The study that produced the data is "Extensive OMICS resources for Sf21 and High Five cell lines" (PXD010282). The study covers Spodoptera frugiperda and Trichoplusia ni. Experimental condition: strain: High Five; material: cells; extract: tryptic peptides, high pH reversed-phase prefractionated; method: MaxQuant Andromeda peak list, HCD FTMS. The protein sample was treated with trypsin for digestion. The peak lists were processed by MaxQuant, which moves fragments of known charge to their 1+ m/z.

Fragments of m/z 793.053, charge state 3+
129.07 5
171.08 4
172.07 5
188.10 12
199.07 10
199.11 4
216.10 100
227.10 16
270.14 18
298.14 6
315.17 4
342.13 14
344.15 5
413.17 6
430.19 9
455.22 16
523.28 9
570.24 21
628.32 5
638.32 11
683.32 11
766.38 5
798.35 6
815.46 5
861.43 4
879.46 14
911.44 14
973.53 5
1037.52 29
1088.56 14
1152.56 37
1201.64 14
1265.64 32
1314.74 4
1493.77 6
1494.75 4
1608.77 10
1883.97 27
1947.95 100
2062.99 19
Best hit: TNVDPELDDLLDSALQDM[Oxidation]TKK
Reliability: confident, 99%
Monoisotopic mass: 2376.1366 Da
Matched intensity: 90%
Bond coverage: 13 of 20
Protein: Peroxin-19 (LOC113502380, A0A7E5WH76)
Residues: 10-30
Species: Trichoplusia ni
Measured neutral mass: 2376.137 Da
Stretches of unproven order: T1-N2, P5-E6, D9-L10, S13-A14, M18-K21
Matched peaks:
188.10  a2
199.07  b2-NH3
199.11  internal-PE-CO
216.10  b2
227.10  internal-PE
298.14  b3-NH3
315.17  b3
342.13  internal-DPE
344.15  internal-LDD
413.17  b4-NH3
430.19  b4
455.22  internal-DPEL
523.28  y4
570.24  internal-PELDD
638.32  y5
683.32  internal-PELDDL
766.38  y6
815.46  y7-CH4SO
861.43  y15 2+
879.46  y7
973.53  y9-CH4SO
1037.52  y9
1088.56  y10-CH4SO
1152.56  y10
1201.64  y11-CH4SO
1265.64  y11
1493.77  y13
1608.77  y14
1883.97  y17-CH4SO
1947.95  y17
2062.99  y18